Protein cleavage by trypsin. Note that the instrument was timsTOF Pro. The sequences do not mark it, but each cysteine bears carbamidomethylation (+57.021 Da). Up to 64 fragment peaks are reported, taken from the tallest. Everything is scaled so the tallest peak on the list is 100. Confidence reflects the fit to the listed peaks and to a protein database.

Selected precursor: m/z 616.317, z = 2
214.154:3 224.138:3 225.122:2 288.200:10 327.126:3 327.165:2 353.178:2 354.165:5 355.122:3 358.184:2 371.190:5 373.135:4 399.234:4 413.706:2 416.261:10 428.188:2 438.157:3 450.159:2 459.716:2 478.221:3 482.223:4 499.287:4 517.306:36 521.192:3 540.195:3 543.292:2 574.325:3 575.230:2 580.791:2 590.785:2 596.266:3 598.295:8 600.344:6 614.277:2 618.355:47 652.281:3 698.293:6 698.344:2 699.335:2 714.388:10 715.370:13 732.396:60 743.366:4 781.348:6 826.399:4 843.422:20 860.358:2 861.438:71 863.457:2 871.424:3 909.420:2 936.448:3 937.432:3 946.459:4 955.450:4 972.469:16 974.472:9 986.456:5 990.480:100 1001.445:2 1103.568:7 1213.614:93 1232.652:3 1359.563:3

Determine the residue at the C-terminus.
It is arginine (R).

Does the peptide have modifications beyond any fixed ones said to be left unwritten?
No modification to report.

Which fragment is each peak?
288.200 = y2 | 416.261 = y3 | 517.306 = y4 | 618.355 = y5 | 732.396 = y6 | 861.438 = y7 | 990.480 = y8 | 1103.568 = y9 | 371.190 = b3 | 614.277 = b5 | 399.234 = y3-NH3 | 600.344 = y5-H2O | 714.388 = y6-H2O | 715.370 = y6-NH3 | 358.184 = y6-NH3 2+ | 843.422 = y7-H2O | 972.469 = y8-H2O | 224.138 = b2-H2O | 225.122 = b2-NH3 | 353.178 = b3-H2O | 354.165 = b3-NH3 | 482.223 = b4-H2O | 596.266 = b5-H2O | 698.293 = b6-NH3 | 214.154 = a2 | 355.122 = internal EEN-H2O | 373.135 = internal EEN

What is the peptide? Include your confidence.
1. QLEENTTQLR: 99%